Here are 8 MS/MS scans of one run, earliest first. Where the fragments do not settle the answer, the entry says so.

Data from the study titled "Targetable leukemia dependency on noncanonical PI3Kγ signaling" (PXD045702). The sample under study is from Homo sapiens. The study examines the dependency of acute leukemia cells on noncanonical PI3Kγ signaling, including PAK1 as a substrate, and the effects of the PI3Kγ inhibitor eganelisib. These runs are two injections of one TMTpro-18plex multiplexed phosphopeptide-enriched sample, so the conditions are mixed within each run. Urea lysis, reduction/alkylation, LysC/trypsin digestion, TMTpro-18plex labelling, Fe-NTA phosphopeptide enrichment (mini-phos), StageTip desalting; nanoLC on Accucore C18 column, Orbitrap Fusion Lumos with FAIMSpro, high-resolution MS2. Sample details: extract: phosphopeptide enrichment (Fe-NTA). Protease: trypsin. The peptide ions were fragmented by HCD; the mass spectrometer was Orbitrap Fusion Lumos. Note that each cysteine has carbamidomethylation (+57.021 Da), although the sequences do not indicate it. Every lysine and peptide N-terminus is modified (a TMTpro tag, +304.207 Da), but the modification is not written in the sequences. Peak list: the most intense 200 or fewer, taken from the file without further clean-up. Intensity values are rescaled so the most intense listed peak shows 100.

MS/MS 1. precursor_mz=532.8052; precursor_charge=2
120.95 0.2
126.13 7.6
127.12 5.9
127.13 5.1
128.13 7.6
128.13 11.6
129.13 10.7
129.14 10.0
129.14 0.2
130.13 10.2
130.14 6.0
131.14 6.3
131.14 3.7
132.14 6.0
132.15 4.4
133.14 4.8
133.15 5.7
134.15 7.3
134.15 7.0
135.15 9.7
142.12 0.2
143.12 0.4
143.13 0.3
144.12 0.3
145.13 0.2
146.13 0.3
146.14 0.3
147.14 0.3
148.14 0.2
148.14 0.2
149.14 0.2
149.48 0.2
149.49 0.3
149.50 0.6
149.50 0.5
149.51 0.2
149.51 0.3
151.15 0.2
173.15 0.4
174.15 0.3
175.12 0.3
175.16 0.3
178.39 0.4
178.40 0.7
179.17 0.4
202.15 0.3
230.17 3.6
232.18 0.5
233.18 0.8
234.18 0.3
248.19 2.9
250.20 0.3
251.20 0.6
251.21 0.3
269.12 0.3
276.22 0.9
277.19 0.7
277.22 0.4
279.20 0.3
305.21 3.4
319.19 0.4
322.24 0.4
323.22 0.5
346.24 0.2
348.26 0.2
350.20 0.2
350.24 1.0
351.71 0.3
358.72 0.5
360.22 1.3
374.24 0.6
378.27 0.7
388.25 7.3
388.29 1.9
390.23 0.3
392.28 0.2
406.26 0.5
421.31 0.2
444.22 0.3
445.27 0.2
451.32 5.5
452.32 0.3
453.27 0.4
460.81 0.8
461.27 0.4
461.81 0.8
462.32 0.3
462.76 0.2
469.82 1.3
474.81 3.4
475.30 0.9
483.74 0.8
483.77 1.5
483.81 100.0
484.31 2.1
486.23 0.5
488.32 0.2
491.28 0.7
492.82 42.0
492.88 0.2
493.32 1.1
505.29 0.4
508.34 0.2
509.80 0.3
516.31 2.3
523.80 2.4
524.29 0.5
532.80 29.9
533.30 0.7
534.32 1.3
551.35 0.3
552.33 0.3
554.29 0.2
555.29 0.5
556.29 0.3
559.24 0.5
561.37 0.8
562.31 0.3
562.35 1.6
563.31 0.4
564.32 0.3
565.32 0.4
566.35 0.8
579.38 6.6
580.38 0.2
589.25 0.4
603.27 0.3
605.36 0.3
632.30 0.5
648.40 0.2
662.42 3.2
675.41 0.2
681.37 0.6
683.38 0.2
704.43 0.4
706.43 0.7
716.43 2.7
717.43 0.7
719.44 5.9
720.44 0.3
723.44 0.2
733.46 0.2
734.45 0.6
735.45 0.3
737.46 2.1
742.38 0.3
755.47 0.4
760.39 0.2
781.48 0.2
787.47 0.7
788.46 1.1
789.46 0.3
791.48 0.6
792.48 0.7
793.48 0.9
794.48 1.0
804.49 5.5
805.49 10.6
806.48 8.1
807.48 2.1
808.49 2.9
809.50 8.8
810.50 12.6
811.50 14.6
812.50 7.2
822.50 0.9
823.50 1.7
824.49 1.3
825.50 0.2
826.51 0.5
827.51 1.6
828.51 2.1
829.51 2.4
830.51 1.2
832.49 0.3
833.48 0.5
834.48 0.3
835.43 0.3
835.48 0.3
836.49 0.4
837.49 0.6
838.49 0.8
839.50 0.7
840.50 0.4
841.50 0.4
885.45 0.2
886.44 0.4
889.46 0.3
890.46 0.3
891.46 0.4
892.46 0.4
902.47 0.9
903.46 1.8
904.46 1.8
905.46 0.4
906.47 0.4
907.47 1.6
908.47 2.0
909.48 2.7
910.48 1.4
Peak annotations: reporter = 126.13; reporter = 127.12; reporter = 127.13; reporter = 128.13; reporter = 128.13; reporter = 129.13; reporter = 129.14; reporter = 129.14; reporter = 130.13; reporter = 130.14; reporter = 131.14; reporter = 131.14; reporter = 132.14; reporter = 132.15; reporter = 133.14; reporter = 133.15; reporter = 134.15; reporter = 134.15; reporter = 135.15; y(1) = 175.12; intact tag = 305.21; a(1) = 378.27; b(1) = 406.26; p-H2O^2 = 523.80; p-NH3^2 = 524.29; p^2 = 532.80; p^2 iso1 = 533.30; b(3) = 648.40; b(4) = 719.44; b(4) iso1 = 720.44; b(5) = 833.48; b(5) iso1 = 834.48
Suggested sequence: TIEANGR
Est. probability: 0.30

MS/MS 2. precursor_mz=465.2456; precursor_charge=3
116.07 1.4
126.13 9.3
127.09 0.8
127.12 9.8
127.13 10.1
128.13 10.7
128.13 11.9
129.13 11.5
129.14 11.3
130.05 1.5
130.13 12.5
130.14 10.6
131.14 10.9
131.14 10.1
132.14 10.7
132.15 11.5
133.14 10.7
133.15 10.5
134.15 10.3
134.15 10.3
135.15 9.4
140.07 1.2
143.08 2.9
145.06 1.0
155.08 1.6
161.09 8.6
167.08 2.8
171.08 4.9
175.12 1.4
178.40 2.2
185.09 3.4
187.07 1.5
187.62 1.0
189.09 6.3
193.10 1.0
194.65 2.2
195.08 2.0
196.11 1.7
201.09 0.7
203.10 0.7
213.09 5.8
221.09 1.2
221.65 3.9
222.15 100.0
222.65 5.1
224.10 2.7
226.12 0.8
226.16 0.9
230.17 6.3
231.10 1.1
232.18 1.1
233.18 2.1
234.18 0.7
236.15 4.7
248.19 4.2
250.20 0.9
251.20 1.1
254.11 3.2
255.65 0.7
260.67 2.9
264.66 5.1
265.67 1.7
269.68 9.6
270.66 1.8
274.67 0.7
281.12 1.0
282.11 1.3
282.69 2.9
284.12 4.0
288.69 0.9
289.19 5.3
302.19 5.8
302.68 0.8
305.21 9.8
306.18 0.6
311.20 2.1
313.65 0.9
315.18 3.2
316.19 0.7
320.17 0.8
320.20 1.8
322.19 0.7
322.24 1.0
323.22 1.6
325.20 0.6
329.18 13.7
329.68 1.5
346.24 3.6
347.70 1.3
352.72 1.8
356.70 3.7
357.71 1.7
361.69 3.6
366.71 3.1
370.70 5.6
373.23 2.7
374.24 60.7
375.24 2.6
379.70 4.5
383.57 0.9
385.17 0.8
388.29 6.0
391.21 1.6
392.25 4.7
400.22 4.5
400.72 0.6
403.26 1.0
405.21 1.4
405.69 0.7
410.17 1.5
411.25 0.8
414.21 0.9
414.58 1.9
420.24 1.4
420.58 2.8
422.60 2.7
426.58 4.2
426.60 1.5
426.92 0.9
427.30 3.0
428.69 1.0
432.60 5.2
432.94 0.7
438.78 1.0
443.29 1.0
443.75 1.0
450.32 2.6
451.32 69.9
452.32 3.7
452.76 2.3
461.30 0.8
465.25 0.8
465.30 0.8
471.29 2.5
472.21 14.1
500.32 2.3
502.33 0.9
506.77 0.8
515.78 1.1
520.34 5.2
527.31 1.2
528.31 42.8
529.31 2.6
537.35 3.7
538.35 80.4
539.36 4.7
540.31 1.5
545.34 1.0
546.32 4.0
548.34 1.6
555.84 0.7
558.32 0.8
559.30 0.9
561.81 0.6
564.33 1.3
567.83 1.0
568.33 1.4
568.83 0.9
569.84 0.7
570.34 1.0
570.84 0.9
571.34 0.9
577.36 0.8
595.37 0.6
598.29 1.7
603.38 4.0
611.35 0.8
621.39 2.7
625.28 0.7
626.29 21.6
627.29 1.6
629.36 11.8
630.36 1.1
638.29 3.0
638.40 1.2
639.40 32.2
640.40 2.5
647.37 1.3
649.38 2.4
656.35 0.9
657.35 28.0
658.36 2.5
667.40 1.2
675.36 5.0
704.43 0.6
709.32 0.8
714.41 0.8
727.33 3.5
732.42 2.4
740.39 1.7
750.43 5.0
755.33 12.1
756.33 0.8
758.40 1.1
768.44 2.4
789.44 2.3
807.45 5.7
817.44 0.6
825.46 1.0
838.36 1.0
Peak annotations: reporter = 126.13; int PG-CO = 127.09; reporter = 127.12; reporter = 127.13; reporter = 128.13; reporter = 128.13; reporter = 129.13; reporter = 129.14; reporter = 130.13; reporter = 130.14; reporter = 131.14; reporter = 131.14; reporter = 132.14; reporter = 132.15; reporter = 133.14; reporter = 133.15; reporter = 134.15; reporter = 134.15; reporter = 135.15; int PG = 155.08; int TS-CO = 161.09; int TS-H2O = 171.08; int GE = 187.07; int TS = 189.09; int ET-CO = 203.10; int ET-H2O = 213.09; y(1)^2 = 226.16; int ET = 231.10; y(2)-H2O^2 = 260.67; y(2)^2 = 269.68; int PGE = 284.12; intact tag = 305.21; y(3)-H2O^2 = 311.20; y(3)^2 = 320.20; int PGET = 385.17; y(1) = 451.32; y(1) iso1 = 452.32; y(6)-H2O^2 = 452.76; p^3 = 465.25; b(2)-H3PO4 = 471.29; b(1) = 472.21; y(2)-H2O = 520.34; b(3)-H3PO4 = 528.31; b(3)-H3PO4 iso1 = 529.31; y(2) = 538.35; y(2) iso1 = 539.36; a(3) = 598.29; y(3)-H2O = 621.39; b(3) = 626.29; b(3) iso1 = 627.29; y(3) = 639.40; y(3) iso1 = 640.40; b(4)-H3PO4 = 657.35; b(4)-H3PO4 iso1 = 658.36; a(4) = 727.33; y(4)-H2O = 750.43; b(4) = 755.33; b(4) iso1 = 756.33; b(5)-H3PO4 = 758.40; y(4) = 768.44; y(5)-H2O = 807.45; y(5) = 825.46; b(5)-H2O = 838.36
Suggested sequence: S[Phospho]PGETSK
Est. probability: 0.90
PTMs: phosphorylation on S1 | Elemental formula: C44[13C]14H99N10[15N]4O22P | Error: +0.2 ppm

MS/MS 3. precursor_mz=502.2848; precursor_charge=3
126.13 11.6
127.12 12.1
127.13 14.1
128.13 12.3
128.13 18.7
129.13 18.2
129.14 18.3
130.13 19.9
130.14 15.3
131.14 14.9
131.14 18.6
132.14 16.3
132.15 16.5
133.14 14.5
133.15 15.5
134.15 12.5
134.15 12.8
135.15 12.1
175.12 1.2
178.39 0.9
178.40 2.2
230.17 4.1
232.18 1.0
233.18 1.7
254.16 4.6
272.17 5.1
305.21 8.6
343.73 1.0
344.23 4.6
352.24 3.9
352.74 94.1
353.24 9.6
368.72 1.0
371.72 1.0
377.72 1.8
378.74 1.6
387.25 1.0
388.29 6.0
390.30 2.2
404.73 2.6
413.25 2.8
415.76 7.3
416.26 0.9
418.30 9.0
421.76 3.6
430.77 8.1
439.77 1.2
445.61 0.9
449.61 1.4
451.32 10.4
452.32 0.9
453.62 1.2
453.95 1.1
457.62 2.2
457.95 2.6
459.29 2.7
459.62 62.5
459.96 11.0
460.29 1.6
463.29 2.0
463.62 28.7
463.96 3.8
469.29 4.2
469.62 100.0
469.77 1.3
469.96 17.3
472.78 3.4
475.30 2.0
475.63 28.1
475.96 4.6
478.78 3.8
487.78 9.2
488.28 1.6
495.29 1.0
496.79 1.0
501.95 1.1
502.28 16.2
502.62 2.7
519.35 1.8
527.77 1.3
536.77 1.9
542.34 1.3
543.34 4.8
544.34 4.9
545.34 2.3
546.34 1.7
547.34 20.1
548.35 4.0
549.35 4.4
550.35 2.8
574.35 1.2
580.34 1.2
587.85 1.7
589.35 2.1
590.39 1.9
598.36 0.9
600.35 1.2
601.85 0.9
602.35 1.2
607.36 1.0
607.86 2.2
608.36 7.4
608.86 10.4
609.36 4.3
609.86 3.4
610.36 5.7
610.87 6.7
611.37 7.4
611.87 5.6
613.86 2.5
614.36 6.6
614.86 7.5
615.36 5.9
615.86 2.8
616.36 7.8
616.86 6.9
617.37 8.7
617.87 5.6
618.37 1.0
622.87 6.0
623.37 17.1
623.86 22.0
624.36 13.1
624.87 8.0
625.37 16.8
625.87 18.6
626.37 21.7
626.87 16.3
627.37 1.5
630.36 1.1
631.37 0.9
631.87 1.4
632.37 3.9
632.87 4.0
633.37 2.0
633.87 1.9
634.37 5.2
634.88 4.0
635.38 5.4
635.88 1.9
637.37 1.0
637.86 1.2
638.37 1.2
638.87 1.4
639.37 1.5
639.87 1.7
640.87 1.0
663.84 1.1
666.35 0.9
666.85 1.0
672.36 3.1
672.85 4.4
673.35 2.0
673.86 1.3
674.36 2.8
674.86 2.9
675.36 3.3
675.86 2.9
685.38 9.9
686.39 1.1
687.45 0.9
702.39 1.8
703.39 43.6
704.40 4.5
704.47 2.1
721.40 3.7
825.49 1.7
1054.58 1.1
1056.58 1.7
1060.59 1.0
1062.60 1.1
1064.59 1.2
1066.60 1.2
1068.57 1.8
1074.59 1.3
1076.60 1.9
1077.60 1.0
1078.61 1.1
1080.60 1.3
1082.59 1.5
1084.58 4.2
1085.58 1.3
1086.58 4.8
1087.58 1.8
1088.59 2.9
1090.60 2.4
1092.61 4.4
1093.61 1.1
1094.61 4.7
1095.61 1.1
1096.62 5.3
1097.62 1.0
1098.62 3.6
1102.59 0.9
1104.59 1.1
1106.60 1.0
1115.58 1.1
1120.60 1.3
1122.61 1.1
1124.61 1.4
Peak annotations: reporter = 126.13; reporter = 127.12; reporter = 127.13; reporter = 128.13; reporter = 128.13; reporter = 129.13; reporter = 129.14; reporter = 130.13; reporter = 130.14; reporter = 131.14; reporter = 131.14; reporter = 132.14; reporter = 132.15; reporter = 133.14; reporter = 133.15; reporter = 134.15; reporter = 134.15; reporter = 135.15; intact tag = 305.21; y(3)-NH3^2 = 344.23; y(3)^2 = 352.74; y(3)^2 iso1 = 353.24; y(4)-H3PO4^2 = 387.25; a(1) = 390.30; b(1) = 418.30; y(5)-H3PO4^2 = 430.77; y(1) = 451.32; y(1) iso1 = 452.32; p-H3PO4^3 = 469.62; p-H3PO4^3 iso1 = 469.96; b(6)-H3PO4^2 = 478.78; y(6)-H3PO4^2 = 495.29; p^3 = 502.28; p^3 iso1 = 502.62; a(2) = 519.35; b(6)^2 = 527.77; b(2) = 547.34; b(2) iso1 = 548.35; y(2)-NH3 = 590.39; b(3)-H2O = 616.36; b(3) = 634.37; y(3)-NH3 = 687.45; b(4)-H3PO4 = 703.39; b(4)-H3PO4 iso1 = 704.40; y(3) = 704.47
Suggested sequence: LESS[Phospho]PRK
Est. probability: 0.35

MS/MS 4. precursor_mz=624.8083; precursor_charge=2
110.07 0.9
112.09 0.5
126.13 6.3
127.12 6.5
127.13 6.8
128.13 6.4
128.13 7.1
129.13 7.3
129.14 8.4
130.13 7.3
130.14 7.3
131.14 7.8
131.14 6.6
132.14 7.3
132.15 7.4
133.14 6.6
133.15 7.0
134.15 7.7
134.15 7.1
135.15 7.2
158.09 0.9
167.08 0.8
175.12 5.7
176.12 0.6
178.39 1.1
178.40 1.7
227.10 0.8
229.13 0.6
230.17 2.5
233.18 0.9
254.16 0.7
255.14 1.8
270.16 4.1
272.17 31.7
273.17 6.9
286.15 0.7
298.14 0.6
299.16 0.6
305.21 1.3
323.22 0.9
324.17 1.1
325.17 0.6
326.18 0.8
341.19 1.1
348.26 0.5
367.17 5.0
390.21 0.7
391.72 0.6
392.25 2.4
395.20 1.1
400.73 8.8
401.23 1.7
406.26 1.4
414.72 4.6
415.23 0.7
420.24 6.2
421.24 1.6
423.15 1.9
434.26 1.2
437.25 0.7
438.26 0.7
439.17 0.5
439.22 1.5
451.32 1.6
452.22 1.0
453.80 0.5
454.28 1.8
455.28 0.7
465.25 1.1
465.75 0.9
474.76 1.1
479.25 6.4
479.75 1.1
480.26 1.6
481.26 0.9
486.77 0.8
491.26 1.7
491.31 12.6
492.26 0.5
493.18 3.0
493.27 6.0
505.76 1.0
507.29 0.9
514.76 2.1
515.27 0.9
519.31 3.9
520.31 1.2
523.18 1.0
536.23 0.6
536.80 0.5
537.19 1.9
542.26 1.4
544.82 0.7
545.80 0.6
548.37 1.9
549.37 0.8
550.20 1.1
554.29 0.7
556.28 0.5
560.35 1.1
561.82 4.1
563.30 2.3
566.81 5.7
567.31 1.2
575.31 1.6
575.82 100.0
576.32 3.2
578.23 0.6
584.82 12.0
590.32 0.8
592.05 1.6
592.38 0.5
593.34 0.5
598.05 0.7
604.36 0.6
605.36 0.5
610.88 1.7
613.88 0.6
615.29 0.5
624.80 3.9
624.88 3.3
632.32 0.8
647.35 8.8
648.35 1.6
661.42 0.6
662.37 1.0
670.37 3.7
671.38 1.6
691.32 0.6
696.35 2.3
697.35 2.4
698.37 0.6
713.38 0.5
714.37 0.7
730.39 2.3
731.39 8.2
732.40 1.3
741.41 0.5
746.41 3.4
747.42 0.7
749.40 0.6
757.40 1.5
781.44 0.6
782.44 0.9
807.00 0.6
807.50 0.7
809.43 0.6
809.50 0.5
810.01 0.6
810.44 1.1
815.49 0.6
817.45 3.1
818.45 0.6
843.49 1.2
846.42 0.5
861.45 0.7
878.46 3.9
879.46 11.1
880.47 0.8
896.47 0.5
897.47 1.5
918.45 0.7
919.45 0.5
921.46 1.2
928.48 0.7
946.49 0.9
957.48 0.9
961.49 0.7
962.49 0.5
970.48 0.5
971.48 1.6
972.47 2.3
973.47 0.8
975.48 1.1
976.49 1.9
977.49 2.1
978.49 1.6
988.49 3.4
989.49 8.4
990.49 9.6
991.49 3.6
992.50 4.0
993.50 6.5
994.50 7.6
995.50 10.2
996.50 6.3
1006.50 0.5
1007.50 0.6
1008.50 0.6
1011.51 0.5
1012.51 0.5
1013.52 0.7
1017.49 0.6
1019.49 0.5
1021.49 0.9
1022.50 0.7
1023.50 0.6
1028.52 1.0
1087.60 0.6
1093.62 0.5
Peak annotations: none
Suggested sequence: none found

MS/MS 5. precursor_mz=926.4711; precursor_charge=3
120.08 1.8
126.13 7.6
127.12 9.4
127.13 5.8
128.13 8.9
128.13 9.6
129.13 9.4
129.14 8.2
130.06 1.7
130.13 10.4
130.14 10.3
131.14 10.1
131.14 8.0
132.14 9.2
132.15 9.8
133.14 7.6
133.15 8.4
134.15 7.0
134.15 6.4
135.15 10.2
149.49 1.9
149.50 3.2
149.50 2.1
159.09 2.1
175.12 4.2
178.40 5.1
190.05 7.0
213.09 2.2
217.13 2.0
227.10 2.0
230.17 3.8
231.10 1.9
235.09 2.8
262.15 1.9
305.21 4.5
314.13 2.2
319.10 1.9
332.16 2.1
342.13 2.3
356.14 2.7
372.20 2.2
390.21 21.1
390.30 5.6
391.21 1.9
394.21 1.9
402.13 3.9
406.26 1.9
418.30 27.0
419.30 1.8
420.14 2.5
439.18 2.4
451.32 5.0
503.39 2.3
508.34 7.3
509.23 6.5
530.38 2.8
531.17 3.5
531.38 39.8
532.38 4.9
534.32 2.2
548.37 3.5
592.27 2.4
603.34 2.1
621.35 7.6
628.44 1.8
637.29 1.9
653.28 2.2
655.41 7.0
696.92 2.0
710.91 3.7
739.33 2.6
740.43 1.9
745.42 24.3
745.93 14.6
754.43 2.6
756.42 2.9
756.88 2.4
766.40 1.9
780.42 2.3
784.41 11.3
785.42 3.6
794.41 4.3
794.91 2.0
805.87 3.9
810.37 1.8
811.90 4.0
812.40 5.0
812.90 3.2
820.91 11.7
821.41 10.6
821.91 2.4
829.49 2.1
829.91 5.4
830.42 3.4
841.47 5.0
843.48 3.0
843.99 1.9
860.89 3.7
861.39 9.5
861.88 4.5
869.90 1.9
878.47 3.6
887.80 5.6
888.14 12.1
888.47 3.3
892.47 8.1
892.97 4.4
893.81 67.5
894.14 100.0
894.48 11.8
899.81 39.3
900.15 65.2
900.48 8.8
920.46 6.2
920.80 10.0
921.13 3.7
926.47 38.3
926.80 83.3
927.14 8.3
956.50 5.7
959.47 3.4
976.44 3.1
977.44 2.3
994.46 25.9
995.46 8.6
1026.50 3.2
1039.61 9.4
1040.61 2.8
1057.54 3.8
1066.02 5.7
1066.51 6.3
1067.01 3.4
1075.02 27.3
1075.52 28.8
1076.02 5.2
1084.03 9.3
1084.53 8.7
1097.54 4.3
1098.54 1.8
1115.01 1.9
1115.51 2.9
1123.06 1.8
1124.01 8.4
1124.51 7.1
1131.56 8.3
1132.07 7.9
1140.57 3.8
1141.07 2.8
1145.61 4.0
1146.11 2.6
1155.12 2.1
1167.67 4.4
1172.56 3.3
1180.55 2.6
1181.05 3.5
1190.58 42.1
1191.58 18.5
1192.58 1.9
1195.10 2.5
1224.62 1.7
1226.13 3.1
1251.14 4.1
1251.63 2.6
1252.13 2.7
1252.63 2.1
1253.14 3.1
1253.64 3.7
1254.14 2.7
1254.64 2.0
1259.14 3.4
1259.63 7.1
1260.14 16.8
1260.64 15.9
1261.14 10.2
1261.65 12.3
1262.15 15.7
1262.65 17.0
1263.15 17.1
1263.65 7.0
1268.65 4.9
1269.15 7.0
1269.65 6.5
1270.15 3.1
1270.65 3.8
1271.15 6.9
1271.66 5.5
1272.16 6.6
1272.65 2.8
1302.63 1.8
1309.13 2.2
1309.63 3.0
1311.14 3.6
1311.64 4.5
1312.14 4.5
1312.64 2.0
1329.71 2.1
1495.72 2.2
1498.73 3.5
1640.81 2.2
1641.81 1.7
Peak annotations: none
Suggested sequence: no reliable match

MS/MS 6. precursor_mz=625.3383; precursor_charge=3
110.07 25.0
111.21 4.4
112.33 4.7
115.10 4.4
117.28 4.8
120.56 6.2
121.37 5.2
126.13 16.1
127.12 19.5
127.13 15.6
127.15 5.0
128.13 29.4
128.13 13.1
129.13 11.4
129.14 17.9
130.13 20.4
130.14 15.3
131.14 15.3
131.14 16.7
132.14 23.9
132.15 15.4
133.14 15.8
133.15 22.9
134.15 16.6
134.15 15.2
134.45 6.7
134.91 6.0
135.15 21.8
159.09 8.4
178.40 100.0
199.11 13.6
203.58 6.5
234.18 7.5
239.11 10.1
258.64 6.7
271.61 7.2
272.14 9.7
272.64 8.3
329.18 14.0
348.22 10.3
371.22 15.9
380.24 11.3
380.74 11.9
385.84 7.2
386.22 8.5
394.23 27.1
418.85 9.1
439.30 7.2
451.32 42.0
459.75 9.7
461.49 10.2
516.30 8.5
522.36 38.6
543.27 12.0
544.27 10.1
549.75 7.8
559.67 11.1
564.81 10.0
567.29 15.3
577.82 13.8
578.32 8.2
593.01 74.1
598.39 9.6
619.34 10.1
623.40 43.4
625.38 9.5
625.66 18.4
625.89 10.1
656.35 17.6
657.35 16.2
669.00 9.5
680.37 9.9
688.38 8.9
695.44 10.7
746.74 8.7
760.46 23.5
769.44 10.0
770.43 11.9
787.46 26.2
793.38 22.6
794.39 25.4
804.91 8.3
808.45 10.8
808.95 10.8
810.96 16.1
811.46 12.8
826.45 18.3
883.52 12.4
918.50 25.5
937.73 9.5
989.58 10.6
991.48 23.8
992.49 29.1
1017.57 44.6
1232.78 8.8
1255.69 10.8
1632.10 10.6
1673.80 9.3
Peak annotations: none
Suggested sequence: none found

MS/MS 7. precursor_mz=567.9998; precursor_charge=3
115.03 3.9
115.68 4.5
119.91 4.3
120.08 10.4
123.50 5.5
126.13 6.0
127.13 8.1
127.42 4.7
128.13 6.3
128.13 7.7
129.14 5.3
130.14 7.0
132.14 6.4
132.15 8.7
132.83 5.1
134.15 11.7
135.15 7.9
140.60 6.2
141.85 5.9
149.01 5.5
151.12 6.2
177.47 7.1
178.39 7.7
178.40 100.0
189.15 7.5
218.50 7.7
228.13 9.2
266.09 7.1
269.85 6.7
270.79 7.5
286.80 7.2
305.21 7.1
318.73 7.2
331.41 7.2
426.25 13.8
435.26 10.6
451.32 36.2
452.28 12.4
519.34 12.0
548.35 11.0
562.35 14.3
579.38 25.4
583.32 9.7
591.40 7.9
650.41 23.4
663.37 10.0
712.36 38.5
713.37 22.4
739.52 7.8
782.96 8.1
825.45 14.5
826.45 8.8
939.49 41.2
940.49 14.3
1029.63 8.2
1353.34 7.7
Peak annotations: F immonium = 120.08; reporter = 126.13; reporter = 127.13; reporter = 128.13; reporter = 128.13; reporter = 129.14; reporter = 130.14; reporter = 132.14; reporter = 132.15; reporter = 134.15; reporter = 135.15; int LN = 228.13; intact tag = 305.21; y(1) = 451.32; b(1) = 452.28; y(2)-NH3 = 562.35; y(2) = 579.38; b(2) = 583.32; y(3) = 650.41; b(3) = 712.36; b(3) iso1 = 713.37; b(4) = 825.45; b(4) iso1 = 826.45; b(5) = 939.49; b(5) iso1 = 940.49
Suggested sequence: FMELNLAQK
Est. probability: 0.99
PTMs: only the fixed ones | Elemental formula: C65[13C]14H130N14[15N]4O20S | Error: -0.3 ppm | From protein: Prefoldin subunit 3 (VBP1, P61758) | Protein's organism: Homo sapiens

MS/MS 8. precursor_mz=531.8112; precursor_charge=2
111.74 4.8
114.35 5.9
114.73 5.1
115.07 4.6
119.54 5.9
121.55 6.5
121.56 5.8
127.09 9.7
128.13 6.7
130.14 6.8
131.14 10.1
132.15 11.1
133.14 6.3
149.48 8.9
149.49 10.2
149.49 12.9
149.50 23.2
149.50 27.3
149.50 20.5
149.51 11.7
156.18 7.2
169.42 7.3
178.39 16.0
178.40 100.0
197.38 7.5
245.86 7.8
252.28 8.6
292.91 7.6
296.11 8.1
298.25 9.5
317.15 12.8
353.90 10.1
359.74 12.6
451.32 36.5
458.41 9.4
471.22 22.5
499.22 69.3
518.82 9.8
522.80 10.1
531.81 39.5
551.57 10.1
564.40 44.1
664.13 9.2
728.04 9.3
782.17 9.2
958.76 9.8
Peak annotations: none
Suggested sequence: no confident match